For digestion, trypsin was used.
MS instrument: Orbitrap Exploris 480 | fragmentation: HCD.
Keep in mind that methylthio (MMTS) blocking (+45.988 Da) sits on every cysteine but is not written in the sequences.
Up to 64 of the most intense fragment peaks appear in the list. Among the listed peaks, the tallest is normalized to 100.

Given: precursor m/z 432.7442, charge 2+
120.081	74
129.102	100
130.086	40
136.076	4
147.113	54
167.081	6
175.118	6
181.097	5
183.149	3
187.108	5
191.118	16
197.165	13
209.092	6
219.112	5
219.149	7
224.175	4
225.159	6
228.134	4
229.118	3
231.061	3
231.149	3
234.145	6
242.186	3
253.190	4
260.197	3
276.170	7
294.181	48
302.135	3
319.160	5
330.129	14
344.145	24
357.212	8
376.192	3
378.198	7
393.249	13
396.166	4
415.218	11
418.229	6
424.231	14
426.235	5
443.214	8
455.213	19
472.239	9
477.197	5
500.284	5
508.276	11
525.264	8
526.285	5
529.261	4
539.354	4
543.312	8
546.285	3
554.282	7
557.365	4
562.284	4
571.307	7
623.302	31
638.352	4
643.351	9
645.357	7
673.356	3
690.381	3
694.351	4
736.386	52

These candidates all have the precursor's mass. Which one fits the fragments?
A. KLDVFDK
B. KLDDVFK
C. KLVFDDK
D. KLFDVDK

The answer is KLDDVFK, option B.

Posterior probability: 0.99
Labelled peaks: 120.081 is F immonium, 129.102 is y1-H2O, 130.086 is y1-NH3, 147.113 is y1, 224.175 is b2-H2O, 225.159 is b2-NH3, 229.118 is LD internal, 231.061 is DD internal, 242.186 is b2, 276.170 is y2-H2O, 294.181 is y2, 330.129 is DDV internal, 344.145 is LDD internal, 357.212 is b3, 393.249 is y3, 424.231 is p-NH3^2, 443.214 is LDDV internal, 455.213 is b4-NH3, 472.239 is b4, 477.197 is DDVF internal, 508.276 is y4, 543.312 is a5, 554.282 is b5-NH3, 571.307 is b5, 623.302 is y5, 736.386 is y6